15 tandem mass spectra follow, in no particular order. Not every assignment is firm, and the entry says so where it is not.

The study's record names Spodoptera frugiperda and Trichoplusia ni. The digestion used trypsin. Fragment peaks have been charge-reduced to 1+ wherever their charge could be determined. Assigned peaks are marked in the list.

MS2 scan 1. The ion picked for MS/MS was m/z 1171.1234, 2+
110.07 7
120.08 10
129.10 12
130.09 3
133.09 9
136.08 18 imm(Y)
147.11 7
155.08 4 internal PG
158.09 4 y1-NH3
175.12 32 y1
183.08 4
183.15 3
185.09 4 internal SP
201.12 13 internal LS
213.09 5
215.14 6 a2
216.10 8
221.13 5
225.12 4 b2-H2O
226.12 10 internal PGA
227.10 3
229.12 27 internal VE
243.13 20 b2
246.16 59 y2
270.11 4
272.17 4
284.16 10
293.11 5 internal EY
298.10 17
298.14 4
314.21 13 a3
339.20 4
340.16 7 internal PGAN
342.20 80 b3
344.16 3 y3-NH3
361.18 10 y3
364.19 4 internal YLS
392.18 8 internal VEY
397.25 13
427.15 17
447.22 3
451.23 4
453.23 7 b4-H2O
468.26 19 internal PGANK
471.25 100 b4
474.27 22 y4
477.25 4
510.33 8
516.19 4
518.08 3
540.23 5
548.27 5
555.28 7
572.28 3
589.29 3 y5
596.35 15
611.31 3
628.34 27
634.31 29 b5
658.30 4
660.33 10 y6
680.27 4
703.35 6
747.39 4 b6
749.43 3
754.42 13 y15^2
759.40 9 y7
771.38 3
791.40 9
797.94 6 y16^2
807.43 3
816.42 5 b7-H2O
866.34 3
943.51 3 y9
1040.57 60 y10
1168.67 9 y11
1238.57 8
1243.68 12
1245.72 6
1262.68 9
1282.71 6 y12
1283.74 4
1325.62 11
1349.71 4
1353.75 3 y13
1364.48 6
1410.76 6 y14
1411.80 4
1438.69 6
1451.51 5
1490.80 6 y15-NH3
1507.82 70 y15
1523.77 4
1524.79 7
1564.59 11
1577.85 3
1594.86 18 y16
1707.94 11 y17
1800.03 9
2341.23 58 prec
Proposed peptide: (fo)-TLVEYLSPGANKPAIVADIDAR
Estimated probability: 90%
Lower-ranked matches: none

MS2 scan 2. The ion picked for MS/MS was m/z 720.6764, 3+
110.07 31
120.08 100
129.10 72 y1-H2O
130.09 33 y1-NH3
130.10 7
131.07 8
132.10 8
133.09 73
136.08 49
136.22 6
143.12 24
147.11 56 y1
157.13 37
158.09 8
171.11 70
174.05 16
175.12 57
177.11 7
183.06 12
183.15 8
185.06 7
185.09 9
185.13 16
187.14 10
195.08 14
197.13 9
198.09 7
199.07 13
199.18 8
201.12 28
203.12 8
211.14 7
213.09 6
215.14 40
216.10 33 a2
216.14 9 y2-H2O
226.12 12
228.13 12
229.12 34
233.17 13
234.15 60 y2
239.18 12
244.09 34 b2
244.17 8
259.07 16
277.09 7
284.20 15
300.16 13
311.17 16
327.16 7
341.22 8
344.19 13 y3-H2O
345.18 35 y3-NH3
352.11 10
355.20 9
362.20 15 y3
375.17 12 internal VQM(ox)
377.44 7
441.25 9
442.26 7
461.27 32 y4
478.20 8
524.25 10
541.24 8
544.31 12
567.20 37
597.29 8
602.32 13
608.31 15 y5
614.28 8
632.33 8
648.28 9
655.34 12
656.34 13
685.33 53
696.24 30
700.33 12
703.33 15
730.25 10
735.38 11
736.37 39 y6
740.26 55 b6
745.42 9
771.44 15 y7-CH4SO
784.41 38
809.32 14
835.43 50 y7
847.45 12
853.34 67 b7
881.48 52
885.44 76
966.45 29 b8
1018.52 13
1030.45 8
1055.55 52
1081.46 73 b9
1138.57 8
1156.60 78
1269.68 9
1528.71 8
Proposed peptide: NEITEELLDLMVQM(ox)VQSK plus an aluminium ion in place of three protons (+23.958 Da), site not determined
Estimated probability: 90%
Lower-ranked matches: none

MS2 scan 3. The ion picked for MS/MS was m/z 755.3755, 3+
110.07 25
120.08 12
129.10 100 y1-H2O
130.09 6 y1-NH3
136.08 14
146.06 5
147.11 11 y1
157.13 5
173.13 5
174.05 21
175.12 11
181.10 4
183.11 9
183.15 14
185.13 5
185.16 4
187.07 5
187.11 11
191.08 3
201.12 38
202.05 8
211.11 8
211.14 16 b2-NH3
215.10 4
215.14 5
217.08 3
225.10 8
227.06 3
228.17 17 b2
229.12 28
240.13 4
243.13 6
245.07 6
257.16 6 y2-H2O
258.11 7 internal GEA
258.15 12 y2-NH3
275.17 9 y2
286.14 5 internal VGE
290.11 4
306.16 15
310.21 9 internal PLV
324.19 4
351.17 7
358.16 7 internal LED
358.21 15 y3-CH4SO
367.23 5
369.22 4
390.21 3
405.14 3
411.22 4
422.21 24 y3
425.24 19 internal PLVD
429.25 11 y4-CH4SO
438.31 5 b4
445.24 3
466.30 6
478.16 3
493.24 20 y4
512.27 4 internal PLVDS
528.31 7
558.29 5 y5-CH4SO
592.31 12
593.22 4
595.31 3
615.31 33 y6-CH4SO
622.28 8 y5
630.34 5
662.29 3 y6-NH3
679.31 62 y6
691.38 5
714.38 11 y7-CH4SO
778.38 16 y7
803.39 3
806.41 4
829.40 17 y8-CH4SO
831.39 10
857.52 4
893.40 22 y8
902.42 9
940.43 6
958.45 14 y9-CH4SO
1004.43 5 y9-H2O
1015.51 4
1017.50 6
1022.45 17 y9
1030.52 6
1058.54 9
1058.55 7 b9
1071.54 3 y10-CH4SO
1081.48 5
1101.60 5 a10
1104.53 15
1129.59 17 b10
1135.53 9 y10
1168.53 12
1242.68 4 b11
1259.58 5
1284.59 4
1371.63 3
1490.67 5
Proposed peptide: VKPLVDSTW(diox)ALEDVGEAM(ox)QK
Estimated probability: 85%
Lower-ranked matches: none

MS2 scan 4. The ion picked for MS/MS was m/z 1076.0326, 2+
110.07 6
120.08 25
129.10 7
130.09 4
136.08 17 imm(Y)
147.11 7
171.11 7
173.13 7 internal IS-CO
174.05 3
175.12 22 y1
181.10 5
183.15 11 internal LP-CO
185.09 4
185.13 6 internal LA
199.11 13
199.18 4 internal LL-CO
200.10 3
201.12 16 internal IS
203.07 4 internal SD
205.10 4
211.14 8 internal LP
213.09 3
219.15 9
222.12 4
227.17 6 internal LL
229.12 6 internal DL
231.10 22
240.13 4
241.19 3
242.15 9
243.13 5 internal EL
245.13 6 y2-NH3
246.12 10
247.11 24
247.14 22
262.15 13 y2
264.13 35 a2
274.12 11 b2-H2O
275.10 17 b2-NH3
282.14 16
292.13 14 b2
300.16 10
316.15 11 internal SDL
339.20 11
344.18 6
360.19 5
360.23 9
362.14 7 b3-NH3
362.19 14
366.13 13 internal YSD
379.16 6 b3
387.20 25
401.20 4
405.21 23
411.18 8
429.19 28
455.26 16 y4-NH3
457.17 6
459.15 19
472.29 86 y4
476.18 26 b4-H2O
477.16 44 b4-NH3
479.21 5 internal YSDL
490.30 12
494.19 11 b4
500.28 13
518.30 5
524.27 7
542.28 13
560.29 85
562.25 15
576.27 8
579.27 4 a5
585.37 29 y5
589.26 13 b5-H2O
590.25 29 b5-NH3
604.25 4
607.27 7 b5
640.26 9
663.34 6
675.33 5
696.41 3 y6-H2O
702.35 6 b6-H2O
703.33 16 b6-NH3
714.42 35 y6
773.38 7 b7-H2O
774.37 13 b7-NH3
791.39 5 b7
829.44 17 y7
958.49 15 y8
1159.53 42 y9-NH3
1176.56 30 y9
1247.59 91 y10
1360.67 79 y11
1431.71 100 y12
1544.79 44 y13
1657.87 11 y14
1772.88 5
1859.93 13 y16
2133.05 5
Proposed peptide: QYSDLLALAW(diox)EDELPISR
Estimated probability: 90%
Lower-ranked matches: none

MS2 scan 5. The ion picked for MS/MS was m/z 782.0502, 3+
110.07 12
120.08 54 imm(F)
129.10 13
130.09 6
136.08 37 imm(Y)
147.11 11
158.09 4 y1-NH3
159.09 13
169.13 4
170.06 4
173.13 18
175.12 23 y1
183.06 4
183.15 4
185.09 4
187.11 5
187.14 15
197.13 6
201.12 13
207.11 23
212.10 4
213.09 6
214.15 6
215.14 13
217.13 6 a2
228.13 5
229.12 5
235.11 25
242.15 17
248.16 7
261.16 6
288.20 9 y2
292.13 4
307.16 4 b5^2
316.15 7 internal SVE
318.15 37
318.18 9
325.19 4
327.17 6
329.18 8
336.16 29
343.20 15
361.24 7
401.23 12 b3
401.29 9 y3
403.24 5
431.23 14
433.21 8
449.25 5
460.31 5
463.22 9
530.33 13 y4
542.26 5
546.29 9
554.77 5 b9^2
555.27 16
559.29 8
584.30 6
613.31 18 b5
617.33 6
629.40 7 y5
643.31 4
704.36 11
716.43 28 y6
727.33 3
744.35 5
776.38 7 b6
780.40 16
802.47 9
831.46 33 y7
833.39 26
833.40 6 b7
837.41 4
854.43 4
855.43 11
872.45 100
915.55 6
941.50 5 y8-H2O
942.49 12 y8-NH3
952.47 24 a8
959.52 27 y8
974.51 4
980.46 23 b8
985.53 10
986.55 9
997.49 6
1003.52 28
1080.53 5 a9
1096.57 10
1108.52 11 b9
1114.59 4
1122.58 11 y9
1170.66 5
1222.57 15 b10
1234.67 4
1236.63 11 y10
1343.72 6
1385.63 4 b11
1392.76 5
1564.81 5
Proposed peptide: PFRPDYGFQNYQDSVEILR
Estimated probability: 99%
Lower-ranked matches: none

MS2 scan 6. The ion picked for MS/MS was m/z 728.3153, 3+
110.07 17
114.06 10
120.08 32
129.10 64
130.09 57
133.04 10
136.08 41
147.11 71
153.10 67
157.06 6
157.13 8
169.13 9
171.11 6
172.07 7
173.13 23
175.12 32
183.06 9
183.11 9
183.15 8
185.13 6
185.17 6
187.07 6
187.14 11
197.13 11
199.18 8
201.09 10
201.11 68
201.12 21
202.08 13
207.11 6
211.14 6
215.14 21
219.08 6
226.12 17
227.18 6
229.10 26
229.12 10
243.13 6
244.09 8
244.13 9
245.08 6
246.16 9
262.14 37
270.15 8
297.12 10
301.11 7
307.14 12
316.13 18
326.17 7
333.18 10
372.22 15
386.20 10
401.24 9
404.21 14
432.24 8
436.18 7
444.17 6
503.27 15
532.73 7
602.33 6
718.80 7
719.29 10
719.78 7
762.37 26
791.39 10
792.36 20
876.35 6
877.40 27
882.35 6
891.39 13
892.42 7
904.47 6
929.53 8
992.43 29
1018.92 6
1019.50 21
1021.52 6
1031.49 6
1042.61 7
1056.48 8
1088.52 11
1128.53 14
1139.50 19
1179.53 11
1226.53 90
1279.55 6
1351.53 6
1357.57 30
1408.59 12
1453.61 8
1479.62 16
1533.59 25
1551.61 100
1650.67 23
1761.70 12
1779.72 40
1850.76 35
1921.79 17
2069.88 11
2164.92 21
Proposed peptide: unidentified

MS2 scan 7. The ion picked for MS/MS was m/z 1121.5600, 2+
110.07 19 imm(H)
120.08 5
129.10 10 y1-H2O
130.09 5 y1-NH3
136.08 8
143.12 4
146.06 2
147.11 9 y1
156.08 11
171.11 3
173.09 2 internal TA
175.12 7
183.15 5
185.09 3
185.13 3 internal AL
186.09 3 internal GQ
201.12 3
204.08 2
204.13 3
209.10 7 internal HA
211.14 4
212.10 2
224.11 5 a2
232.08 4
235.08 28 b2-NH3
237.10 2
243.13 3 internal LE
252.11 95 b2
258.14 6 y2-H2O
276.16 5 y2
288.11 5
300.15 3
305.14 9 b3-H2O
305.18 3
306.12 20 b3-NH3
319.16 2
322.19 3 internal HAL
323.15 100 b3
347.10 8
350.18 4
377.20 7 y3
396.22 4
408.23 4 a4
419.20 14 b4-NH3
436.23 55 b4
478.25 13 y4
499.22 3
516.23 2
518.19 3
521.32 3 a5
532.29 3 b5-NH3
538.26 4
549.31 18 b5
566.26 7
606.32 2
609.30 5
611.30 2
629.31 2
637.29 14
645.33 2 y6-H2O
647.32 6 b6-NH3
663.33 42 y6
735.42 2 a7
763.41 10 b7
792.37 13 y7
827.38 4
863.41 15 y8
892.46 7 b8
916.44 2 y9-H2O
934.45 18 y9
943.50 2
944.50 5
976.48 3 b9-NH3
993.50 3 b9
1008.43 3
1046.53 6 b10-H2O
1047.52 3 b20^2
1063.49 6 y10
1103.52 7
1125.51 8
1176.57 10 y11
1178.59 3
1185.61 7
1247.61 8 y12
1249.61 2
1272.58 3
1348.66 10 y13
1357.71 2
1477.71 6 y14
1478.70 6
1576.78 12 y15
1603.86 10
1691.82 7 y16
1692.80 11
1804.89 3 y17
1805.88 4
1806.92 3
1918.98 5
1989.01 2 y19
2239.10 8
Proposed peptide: NHALIDVETALEAAEGQTTEK as its M+2 isotope
Estimated probability: 99%
Lower-ranked matches: none

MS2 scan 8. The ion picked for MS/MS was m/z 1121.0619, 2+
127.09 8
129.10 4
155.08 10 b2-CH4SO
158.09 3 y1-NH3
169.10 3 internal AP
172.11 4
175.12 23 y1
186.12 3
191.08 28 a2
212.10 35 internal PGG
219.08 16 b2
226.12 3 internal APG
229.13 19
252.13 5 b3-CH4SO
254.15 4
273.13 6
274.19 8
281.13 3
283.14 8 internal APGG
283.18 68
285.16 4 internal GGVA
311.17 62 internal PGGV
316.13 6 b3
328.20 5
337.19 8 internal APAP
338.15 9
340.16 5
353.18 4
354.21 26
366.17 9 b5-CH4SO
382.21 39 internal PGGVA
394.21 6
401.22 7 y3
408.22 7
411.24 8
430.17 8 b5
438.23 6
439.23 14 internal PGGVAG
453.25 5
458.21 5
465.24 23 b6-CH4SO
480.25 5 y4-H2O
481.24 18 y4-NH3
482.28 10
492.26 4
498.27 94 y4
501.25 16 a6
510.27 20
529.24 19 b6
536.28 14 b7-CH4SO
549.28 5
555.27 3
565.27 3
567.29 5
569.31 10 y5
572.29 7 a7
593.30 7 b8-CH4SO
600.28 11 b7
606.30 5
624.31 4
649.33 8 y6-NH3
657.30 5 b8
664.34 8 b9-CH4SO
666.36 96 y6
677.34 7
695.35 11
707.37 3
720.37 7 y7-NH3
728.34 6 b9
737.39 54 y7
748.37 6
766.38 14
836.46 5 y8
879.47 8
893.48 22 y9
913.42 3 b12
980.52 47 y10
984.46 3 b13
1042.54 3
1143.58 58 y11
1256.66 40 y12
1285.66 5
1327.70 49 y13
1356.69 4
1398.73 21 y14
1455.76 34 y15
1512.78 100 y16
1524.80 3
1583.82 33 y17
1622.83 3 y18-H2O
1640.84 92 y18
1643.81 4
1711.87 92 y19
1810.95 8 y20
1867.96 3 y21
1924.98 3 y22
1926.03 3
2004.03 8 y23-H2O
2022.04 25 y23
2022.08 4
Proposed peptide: M(ox)APGGVAGAGGAALYSGVAPAPPER as its M+1 isotope
Estimated probability: 99%
Lower-ranked matches: none

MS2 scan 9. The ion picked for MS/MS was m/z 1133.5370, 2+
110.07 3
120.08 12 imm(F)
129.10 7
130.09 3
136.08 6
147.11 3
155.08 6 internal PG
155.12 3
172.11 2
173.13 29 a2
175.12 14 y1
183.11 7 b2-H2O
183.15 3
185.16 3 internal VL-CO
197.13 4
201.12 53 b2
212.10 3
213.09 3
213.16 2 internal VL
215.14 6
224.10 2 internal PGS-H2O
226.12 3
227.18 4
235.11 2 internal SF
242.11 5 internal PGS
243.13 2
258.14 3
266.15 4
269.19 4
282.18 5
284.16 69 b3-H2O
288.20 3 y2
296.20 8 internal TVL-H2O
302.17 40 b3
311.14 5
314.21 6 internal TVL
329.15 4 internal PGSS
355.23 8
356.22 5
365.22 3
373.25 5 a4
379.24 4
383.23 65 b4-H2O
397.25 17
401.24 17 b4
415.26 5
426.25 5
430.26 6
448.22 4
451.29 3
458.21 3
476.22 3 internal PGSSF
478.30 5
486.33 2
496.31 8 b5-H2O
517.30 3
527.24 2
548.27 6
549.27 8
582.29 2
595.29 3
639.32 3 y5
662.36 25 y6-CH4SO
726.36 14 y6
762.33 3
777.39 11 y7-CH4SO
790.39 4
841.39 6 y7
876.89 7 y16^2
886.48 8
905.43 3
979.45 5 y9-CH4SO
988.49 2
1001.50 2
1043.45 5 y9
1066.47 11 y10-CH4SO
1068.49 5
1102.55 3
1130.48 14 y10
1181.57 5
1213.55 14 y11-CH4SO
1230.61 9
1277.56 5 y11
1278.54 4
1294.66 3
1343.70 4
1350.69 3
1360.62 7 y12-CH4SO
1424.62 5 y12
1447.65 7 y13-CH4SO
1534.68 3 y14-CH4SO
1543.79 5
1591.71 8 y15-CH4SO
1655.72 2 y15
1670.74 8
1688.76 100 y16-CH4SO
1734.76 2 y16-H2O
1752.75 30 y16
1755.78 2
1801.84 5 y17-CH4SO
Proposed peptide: TVTVLPGSSFFSSDDSFGM(ox)IR
Estimated probability: 99%
Lower-ranked matches: none

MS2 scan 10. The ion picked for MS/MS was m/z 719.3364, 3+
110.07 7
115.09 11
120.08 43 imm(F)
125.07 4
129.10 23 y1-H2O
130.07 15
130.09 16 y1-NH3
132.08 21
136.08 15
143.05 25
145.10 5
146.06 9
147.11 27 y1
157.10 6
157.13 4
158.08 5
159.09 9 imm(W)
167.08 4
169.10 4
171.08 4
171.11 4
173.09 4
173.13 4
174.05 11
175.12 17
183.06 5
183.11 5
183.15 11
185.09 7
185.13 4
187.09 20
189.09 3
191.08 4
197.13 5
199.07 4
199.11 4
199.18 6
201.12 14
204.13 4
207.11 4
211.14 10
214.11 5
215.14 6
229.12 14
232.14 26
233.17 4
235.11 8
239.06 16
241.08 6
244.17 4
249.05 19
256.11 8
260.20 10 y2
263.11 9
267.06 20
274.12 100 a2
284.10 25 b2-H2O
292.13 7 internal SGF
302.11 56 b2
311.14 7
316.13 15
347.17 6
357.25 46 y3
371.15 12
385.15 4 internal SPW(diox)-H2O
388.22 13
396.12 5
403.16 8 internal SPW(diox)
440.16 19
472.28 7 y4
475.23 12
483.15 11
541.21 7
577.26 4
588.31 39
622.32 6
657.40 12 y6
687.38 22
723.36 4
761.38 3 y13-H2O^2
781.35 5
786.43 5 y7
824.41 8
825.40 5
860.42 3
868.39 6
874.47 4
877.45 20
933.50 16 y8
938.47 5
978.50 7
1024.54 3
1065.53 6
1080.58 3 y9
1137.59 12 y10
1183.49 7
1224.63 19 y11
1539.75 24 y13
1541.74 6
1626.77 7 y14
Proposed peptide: DWLDSPW(diox)SGFFEGKDPLK
Estimated probability: 85%
Lower-ranked matches: none

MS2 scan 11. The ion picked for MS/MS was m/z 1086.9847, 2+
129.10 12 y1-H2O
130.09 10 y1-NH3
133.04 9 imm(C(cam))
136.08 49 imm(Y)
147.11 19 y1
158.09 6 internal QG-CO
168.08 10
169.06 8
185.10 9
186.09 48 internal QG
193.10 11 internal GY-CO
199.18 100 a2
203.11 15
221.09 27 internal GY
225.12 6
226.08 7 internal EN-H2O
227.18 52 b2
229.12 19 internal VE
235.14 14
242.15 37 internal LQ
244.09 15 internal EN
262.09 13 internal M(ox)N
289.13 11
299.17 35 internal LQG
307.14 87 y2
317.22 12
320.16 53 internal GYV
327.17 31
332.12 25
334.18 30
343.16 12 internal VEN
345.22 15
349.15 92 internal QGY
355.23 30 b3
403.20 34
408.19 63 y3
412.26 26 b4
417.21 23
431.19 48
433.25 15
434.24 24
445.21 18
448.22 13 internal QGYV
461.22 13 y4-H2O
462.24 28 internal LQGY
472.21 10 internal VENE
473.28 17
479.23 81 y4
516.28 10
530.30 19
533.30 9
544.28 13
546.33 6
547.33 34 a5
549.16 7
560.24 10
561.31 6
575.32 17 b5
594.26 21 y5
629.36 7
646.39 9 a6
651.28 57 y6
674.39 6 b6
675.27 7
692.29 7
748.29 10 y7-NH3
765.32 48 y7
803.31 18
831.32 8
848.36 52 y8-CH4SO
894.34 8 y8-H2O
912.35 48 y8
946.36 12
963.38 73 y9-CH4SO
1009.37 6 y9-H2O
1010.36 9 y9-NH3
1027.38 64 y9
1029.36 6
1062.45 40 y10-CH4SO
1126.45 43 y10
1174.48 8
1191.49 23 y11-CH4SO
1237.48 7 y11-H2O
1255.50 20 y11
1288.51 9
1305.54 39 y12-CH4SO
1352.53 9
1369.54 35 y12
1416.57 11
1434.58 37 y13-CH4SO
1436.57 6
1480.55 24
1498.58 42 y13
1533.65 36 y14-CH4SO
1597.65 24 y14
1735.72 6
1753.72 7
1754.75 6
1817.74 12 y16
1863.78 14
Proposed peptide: LLQGYVENEVDM(ox)NGDATC(cam)K as its M+1 isotope
Estimated probability: 99%
Lower-ranked matches: none

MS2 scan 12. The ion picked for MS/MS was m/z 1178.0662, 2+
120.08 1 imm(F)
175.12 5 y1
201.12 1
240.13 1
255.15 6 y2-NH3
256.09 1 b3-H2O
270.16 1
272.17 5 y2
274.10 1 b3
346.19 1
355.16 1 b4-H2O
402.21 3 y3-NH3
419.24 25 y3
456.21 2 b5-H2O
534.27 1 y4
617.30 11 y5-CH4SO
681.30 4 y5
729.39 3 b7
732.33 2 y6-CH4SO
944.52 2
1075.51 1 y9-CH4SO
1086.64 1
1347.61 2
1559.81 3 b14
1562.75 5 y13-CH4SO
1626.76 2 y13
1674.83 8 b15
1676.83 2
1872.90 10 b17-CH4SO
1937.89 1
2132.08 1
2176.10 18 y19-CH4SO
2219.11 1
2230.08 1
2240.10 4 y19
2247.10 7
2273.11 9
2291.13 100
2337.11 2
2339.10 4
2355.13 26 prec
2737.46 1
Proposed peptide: DASVTVRPTW(kyn)VTIEDM(ox)DFPR
Estimated probability: 35%
Lower-ranked matches: none

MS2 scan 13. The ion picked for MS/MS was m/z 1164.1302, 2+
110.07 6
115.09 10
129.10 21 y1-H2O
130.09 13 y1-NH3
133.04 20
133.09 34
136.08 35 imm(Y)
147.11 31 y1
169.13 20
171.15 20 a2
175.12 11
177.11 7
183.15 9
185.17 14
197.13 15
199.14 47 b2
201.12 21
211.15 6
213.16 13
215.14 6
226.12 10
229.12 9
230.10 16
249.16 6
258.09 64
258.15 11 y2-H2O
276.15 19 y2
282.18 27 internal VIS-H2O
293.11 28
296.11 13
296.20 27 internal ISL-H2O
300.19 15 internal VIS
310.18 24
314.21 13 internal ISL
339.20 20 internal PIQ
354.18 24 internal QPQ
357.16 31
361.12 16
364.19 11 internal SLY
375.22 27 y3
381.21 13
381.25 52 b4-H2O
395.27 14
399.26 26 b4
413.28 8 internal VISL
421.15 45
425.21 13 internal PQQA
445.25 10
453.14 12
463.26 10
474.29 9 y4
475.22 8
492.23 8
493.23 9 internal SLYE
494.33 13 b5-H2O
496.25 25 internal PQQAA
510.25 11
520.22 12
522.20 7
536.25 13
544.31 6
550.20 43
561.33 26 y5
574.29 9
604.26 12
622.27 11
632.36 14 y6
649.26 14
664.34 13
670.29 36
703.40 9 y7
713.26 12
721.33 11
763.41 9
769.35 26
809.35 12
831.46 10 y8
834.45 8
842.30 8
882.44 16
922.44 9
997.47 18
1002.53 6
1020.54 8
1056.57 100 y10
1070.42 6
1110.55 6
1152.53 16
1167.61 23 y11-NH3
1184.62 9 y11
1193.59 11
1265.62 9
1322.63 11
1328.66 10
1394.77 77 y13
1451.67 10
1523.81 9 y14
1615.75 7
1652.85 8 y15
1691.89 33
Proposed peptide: VVISLYEEPIQPQQAASVVEK
Estimated probability: 99%
Lower-ranked matches: none

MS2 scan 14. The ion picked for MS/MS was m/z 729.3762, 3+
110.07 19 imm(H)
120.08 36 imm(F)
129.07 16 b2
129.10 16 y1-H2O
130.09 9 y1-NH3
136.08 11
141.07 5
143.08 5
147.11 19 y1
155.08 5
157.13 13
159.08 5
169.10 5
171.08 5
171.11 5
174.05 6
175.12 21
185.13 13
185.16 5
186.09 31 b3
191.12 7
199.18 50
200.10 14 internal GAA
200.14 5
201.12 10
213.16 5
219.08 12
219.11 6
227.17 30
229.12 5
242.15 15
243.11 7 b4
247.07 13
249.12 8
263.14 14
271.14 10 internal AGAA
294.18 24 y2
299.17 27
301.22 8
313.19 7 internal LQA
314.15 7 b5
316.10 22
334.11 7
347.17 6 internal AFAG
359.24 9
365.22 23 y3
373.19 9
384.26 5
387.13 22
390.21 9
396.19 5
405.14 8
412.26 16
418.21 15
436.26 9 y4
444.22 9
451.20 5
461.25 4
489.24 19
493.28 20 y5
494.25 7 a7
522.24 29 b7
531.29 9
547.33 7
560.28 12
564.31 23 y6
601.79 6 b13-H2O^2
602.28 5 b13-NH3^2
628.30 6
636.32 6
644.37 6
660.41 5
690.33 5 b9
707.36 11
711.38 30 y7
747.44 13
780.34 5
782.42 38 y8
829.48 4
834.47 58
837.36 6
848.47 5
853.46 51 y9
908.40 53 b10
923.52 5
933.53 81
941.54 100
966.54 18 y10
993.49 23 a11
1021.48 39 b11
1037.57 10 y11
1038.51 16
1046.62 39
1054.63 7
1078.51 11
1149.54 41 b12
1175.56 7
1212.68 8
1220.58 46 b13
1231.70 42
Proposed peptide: AGGGAAHPAW(diox)LQALAAFAGAAFK
Estimated probability: 90%
Lower-ranked matches: none

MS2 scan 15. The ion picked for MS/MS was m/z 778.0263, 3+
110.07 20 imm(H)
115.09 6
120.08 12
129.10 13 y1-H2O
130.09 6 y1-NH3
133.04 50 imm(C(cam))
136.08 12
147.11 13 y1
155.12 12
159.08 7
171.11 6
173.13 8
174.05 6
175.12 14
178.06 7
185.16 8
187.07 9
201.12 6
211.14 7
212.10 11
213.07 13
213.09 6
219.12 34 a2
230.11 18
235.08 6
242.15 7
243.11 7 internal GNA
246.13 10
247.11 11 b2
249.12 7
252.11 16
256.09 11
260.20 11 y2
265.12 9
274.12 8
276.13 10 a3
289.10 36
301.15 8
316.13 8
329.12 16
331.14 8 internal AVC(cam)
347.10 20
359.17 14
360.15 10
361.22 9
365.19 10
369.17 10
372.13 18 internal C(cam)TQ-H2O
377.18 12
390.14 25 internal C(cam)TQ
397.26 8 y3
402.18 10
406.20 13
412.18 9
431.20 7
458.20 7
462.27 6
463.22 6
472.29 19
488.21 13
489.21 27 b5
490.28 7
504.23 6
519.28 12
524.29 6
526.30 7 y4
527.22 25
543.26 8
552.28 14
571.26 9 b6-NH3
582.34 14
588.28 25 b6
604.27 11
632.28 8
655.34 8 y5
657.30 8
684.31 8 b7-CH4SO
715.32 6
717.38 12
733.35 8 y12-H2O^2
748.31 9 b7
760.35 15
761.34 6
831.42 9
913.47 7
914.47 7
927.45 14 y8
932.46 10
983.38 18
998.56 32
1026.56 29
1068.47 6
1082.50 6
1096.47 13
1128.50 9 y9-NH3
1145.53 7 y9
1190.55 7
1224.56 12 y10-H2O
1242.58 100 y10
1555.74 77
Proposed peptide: M(ox)VGNAVC(cam)TQIPW(diox)GTNEEHLK
Estimated probability: 90%
Lower-ranked matches: none